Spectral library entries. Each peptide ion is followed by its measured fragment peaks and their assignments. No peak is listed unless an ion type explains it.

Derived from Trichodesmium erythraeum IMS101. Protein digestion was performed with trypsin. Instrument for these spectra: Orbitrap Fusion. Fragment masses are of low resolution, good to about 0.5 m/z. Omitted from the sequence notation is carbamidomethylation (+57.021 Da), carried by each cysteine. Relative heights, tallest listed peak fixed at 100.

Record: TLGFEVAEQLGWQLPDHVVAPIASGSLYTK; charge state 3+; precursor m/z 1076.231
[187.14,82.67%] a2
[215.20,38.62%] b2
[248.15,20.79%] y2
[272.11,63.43%] b3
[391.19,29.20%] a4
[411.24,49.41%] y3
[412.19,18.79%] y3 M+1
[419.22,25.49%] b4
[520.27,24.27%] a5 or y15^3+
[524.24,19.25%] y4
[530.22,44.68%] b5-H2O
[548.30,52.83%] b5
[611.30,19.87%] y5
[619.30,43.24%] a6
[629.28,19.93%] b6-H2O
[668.31,21.20%] y6
[700.34,20.63%] b7-H2O
[755.39,32.20%] y7
[756.36,18.99%] y7 M+1
[826.43,29.20%] y8
[827.95,23.13%] y16^2+
[829.42,25.10%] b8-H2O
[1036.54,100.00%] y10
[1037.49,81.35%] y10 M+1
[1070.01,20.03%] y20^2+
[1107.56,65.28%] y11
[1108.51,45.07%] y11 M+1
[1127.00,32.54%] y21^2+
[1206.60,50.39%] y12
[1207.62,40.33%] y12 M+1
[1291.08,19.73%] y24^2+
[1305.59,18.71%] y13
[1654.79,50.59%] y16
[1655.84,43.04%] y16 M+1
Match confidence: very strong

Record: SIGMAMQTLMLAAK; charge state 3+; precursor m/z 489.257
[147.09,11.70%] y1
[173.15,100.00%] a2
[200.08,8.41%] y2-H2O
[218.16,21.33%] y2
[258.13,14.95%] b3
[271.15,7.29%] y3-H2O
[289.16,17.80%] y3
[371.13,6.52%] b4-H2O
[385.19,7.95%] y4-NH3
[389.20,6.54%] b4
[402.27,29.37%] y4
[429.23,6.11%] y8-H2O^2+
[442.14,11.23%] b5-H2O
[460.25,10.38%] b5
[533.25,32.69%] y5
[646.41,13.45%] y6
[747.42,26.29%] y7
[748.45,6.64%] y7 M+1
[857.50,9.40%] y8-H2O
[858.47,18.65%] y8-NH3
Match confidence: very strong

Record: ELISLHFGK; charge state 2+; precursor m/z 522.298
[129.14,17.19%] y1-H2O
[147.14,15.70%] y1
[204.21,9.38%] y2
[215.17,75.93%] a2
[225.11,8.91%] b2-H2O
[243.10,29.98%] b2
[338.17,45.39%] b3-H2O
[351.19,39.58%] y3
[425.25,10.46%] b4-H2O
[488.25,40.45%] y4
[489.24,13.16%] y4 M+1
[601.32,22.71%] y5
[688.38,100.00%] y6
[689.36,33.98%] y6 M+1
[801.40,48.32%] y7
[802.45,27.22%] y7 M+1
Match confidence: very strong

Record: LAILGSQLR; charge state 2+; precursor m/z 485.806
[157.05,29.05%] a2 or y1-H2O
[175.08,28.27%] y1
[185.17,32.57%] b2
[288.20,11.21%] y2
[298.19,14.90%] b3
[337.16,17.58%] y6^2+
[416.19,11.52%] y3
[468.32,18.80%] b5
[503.26,12.32%] y4
[560.26,100.00%] y5
[561.31,21.01%] y5 M+1
[673.31,47.46%] y6
[674.40,26.83%] y6 M+1
[786.42,24.94%] y7
[857.48,17.27%] y8
Match confidence: very strong